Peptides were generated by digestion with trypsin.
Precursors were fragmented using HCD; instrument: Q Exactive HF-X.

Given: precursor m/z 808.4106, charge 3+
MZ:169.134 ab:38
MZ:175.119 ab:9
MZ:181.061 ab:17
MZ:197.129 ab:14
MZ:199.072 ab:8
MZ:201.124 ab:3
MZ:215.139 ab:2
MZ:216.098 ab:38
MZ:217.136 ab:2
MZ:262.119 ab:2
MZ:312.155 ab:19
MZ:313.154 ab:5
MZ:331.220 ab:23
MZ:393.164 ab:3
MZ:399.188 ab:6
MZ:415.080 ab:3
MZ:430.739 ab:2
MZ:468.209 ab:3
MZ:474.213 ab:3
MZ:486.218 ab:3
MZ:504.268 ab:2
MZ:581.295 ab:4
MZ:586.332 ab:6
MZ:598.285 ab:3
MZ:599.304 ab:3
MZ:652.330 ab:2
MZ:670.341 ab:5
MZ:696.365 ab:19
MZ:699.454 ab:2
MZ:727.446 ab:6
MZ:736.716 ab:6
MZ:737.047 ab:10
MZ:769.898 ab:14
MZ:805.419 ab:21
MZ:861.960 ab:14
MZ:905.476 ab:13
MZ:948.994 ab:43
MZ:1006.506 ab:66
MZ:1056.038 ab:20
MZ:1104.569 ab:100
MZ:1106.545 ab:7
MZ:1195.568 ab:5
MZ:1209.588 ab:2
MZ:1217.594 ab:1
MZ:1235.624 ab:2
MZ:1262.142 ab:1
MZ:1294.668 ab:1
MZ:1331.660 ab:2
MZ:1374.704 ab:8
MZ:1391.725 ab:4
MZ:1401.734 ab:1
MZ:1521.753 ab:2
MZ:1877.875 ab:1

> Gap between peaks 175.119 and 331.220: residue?
A difference of 156.101 is observed; it matches arginine (R), residue mass 156.101.

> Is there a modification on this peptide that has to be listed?
Negative.

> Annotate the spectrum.
175.119 = y1 +R, 331.220 = y2 +R, 430.739 = y7++, 1294.668 = y10 +WTF, 1391.725 = y11 +P, 696.365 = y11++, 769.898 = y12++ +F, 805.419 = y13++ +A, 861.960 = y14++ +L, 905.476 = y15++ +S, 948.994 = y16++ +S, 1006.506 = y17++ +D, 1056.038 = y18++ +V, 1104.569 = y19++ +P, 736.716 = y19+++, 216.098 = b2 +SQ, 313.154 = b3 +P, 1374.704 = y11-NH3, 1521.753 = y12-NH3, 199.072 = b2-NH3, 169.134 = int. PV-CO, 197.129 = int. PV, 201.124 = int. SL, 312.155 = int. PVD, 399.188 = int. PVDS, 486.218 = int. PVDSS, 599.304 = int. PVDSSL, 737.047 = y19+++ isotope

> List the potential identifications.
{"SQPVDSSLAFPWTFPFGIDRR": "confident"}